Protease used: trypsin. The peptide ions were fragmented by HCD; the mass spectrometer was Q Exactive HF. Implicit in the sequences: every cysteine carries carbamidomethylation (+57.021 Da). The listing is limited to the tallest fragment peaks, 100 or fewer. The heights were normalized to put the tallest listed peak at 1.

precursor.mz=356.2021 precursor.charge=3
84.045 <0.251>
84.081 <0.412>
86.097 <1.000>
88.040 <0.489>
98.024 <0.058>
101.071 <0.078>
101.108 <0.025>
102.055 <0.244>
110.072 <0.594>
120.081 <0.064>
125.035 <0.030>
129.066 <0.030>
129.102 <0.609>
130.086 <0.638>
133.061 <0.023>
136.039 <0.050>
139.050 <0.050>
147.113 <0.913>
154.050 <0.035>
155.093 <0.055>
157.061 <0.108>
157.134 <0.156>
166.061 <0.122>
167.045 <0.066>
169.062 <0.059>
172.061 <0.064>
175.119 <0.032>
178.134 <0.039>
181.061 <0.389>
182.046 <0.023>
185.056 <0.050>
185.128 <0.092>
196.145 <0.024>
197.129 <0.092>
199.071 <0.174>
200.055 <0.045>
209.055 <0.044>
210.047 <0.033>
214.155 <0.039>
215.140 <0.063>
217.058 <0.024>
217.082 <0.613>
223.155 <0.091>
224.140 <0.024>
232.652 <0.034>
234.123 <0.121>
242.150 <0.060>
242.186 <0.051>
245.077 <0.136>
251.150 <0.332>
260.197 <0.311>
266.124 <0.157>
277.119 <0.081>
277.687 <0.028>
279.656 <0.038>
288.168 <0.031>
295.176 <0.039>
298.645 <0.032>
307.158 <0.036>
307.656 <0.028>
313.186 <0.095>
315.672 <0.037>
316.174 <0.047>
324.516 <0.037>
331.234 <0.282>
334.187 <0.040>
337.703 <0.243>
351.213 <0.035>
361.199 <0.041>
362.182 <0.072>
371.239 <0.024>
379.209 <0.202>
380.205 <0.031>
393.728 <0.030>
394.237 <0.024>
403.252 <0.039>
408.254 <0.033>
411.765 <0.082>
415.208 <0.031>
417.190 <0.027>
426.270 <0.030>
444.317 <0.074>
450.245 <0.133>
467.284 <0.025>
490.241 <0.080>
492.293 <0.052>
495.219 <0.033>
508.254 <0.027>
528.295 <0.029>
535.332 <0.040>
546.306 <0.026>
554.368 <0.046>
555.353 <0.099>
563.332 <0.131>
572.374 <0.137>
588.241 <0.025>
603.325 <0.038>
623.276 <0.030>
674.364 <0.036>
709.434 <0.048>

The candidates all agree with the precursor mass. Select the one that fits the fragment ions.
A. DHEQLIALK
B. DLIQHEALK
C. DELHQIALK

Answer: C
How many b and y ions does each candidate match? 5 for A, 3 for B and 10 for C.

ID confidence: secure
Fragment ions: [(86.097, "Imm-L/I"), (147.113, "y1"), (130.086, "y1-NH3"), (217.082, "a2"), (129.102, "y1-H2O"), (110.072, "Imm-H"), (88.040, "a1"), (84.081, "Imm-K-NH3"), (251.150, "internal LH"), (260.197, "y2"), (331.234, "y3"), (84.045, "Imm-E-H2O"), (102.055, "Imm-E"), (379.209, "internal LHQ"), (266.124, "internal HQ"), (157.134, "internal IA-CO"), (572.374, "y5"), (245.077, "b2"), (450.245, "internal HQIA"), (555.353, "y5-NH3"), (313.186, "internal QIA"), (185.128, "internal IA"), (223.155, "internal LH-CO"), (411.765, "y7^2"), (101.071, "Imm-Q"), (444.317, "y4"), (242.150, "internal QI"), (492.293, "internal LHQI"), (242.186, "y2-H2O"), (709.434, "y6"), (403.252, "y7-NH3^2"), (214.155, "internal QI-CO"), (495.219, "b4"), (623.276, "b5"), (426.270, "internal QIAL"), (508.254, "internal ELHQ"), (467.284, "y8-H2O^2"), (101.108, "Imm-K")]